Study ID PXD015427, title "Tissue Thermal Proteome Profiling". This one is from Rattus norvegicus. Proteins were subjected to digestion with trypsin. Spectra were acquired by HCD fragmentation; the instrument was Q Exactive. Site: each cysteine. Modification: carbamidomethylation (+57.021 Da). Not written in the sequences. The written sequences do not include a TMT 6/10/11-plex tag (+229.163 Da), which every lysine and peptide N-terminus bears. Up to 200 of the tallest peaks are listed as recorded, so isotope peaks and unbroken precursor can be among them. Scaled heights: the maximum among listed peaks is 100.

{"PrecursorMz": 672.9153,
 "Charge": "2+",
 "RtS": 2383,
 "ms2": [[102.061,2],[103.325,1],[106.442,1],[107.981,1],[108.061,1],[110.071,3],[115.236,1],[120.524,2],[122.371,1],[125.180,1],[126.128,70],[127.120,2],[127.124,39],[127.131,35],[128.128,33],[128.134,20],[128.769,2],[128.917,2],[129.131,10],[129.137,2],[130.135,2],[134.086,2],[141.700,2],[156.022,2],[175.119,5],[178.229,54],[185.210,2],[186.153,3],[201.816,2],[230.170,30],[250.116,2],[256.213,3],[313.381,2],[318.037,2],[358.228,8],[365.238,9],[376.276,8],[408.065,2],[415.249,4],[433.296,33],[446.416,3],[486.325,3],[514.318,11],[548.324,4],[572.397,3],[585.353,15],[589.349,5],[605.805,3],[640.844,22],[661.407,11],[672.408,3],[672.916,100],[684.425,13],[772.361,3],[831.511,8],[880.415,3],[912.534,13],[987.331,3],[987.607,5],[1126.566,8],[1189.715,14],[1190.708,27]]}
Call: GAGVAVLDGK 0.99
Mods: only the fixed ones | Formula: C54[13C]8H107N13[15N]2O17 | Error: -1.3 ppm | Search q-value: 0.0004 | Residues the ladder does not order: G1-A2
Fragment matches: reporter at 126.128, reporter at 127.120, reporter at 127.124, reporter at 127.131, reporter at 128.128, reporter at 128.134, reporter at 129.131, reporter at 129.137, reporter at 130.135, whole tag at 230.170, b2+ at 358.228, y1+ at 376.276, b3+ at 415.249, y2+ at 433.296, a4+ at 486.325, b4+ at 514.318, y3+ at 548.324, b5+ at 585.353, y4+ at 661.407, prec++ at 672.916, b6+ at 684.425, y6+ at 831.511, b8+ at 912.534, y8+ at 987.607